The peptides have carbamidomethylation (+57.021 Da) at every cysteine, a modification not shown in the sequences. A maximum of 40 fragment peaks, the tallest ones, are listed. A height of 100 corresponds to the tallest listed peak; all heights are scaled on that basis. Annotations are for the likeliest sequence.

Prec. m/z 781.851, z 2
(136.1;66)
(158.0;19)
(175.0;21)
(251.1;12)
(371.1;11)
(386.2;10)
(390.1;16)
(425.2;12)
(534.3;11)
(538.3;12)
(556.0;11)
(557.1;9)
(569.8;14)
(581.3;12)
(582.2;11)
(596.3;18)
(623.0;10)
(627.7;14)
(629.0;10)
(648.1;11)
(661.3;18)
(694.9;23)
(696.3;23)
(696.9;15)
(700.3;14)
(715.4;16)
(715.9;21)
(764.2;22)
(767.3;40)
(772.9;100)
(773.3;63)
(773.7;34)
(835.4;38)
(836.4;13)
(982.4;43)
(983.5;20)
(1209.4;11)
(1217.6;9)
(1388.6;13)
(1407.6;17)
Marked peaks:
ion	m/z
y(9)	661.3
y(11)	835.4
y(12)	982.4
y(13)^2	569.8
b(4)	425.2
b(5)	581.3
b(13)	1217.6
y(5)-NH3	386.2
a(6)	700.3
y(1)-NH3 or b(2)-NH3	158.0
b(2) or y(1)	175.0
y(15)^2 or b(16)^2	694.9
y(15) or b(16)	1388.6
p-H2O^2	772.9
imm Y	136.1
y(11) isotope	836.4
y(12) isotope	983.5
Best hit: SSYSRFSSSGGGGGGGR (fairly high, 90%)
Formula: C62H95N23O25 | Monoisotopic mass: 1561.6869 Da | Bonds covered: 5 of 16 | Source protein: Keratin, type I cytoskeletal 9 (KRT9, P35527) | Protein's organism: Homo sapiens | Observed mass: 1561.687 Da

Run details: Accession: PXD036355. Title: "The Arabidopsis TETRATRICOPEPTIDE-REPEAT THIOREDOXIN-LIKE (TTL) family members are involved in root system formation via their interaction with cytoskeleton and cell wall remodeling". The sample originates from Arabidopsis thaliana. Peptides were produced with trypsin as the protease. For these measurements the instrument was Orbitrap Fusion. Low-resolution MS/MS; allow 0.5 m/z on fragment masses.